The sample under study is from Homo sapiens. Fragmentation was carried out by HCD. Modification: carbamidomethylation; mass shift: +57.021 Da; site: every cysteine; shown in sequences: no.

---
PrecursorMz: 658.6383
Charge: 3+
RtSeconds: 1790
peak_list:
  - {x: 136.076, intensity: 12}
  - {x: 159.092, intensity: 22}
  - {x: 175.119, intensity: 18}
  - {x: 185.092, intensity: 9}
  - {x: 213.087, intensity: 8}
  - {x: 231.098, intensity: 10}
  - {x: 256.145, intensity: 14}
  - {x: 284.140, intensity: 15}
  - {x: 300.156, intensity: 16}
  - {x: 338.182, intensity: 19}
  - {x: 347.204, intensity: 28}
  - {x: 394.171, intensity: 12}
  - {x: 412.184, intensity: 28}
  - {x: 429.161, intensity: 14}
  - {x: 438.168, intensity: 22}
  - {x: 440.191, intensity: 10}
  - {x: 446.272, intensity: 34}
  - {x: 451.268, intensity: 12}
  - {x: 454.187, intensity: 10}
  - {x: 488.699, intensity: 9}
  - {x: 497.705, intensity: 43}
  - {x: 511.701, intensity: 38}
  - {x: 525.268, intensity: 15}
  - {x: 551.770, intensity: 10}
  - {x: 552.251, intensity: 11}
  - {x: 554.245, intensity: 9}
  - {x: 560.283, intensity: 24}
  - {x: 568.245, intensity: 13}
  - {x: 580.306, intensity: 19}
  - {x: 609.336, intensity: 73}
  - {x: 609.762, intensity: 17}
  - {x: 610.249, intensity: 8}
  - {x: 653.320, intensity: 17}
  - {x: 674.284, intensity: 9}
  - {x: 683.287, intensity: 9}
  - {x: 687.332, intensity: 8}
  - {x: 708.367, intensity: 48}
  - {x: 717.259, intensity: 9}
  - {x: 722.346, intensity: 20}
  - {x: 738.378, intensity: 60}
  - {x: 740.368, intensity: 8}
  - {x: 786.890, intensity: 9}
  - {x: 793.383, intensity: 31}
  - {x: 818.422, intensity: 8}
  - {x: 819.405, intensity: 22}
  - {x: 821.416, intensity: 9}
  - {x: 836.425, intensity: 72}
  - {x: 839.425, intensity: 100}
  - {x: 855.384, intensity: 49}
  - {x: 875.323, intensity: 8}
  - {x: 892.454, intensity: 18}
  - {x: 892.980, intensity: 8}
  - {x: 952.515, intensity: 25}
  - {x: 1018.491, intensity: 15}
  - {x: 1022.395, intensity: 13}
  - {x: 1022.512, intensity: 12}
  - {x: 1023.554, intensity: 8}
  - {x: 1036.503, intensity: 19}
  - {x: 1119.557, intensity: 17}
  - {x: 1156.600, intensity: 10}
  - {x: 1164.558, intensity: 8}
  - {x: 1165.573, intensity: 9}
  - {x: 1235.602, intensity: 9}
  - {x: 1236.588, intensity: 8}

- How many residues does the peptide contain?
  17 residues in total.

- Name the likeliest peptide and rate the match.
  DPDHDHTGFLTEYVATR - 99%

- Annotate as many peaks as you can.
  y1 = 175.12 | y3 = 347.20 | y4 = 446.27 | y5 = 609.34 | y6 = 738.38 | y7 = 839.43 | y8 = 952.52 | y10 = 1156.60 | b2 = 213.09 | b6 = 717.26 | b8 = 875.32 | b8²⁺ = 438.17 | b9 = 1022.40 | b9²⁺ = 511.70 | b10²⁺ = 568.25 | b12²⁺ = 683.29 | y7-H2O = 821.42 | b8-H2O²⁺ = 429.16 | b11-H2O²⁺ = 609.76 | b12-H2O²⁺ = 674.28 | a2 = 185.09 | internal TE = 231.10 | imm. Y = 136.08

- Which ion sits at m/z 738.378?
  The peak at m/z 738.378 is the ion y6, which here means the last 6 residues (EYVATR), charge 1+.

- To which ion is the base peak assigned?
  m/z: 839.425 | Ion: y7 | Description: the last 7 residues (TEYVATR), charge 1+

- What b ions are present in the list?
  b2, b6, b8, b9, b10 and b12.

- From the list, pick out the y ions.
  y1, y3, y4, y5, y6, y7, y8 and y10.